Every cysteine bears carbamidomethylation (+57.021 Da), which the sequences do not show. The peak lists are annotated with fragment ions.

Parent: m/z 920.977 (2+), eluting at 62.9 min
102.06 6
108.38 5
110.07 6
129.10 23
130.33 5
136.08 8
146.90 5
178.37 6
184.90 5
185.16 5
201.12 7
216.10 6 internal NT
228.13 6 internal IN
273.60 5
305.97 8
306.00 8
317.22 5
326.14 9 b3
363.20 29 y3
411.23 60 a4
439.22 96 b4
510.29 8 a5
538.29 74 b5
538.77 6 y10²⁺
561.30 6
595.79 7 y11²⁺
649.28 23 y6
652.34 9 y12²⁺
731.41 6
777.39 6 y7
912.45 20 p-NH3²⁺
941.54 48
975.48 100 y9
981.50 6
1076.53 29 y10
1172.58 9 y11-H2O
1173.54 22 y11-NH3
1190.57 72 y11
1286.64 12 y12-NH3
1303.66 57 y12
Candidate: (-17.03)-QVDIVINTPTKGNDSTR 0.99
PTMs: cyclisation to pyroglutamate on the N-terminus
Monoisotopic mass: 1839.9327 Da
Bonds covered: 9 of 16
Neutral mass: 1839.939 Da
Residues whose order the peaks leave open: Q1-D3, P9-T10, G12-D14, S15-R17

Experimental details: Derived from Clostridioides difficile 630. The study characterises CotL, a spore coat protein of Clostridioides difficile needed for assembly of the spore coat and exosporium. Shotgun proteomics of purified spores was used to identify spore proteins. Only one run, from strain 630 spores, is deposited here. Sample details: strain: 630; material: spores; extract: total spore proteins, urea 8 M. Enzyme: trypsin. Setup: Q Exactive HF, HCD.